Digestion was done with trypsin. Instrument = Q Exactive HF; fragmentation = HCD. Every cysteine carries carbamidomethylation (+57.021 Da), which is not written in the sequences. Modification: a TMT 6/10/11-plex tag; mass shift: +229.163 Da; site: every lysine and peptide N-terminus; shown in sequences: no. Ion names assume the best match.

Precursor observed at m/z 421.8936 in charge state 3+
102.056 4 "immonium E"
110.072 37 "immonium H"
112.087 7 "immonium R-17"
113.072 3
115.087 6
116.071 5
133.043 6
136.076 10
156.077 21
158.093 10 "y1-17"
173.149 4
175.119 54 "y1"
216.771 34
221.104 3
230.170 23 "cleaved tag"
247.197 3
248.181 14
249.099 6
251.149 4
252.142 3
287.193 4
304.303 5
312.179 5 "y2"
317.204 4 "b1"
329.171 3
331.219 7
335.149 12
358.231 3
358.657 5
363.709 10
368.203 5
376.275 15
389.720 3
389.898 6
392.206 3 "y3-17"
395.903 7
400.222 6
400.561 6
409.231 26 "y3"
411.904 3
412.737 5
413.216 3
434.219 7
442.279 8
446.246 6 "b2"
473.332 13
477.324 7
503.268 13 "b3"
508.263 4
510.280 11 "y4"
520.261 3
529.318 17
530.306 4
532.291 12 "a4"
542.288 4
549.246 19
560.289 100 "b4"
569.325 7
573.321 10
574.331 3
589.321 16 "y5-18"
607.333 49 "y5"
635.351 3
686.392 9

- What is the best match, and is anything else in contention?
  * SEGGPPTPHR | 99%

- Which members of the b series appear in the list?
  b1, b2, b3 and b4.

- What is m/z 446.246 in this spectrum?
  m/z 446.246 is due to b2, that is, the first 2 residues (SE), charge 1+.

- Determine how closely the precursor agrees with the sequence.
  The theoretical m/z is 421.8930, which gives an error of +1.5 ppm.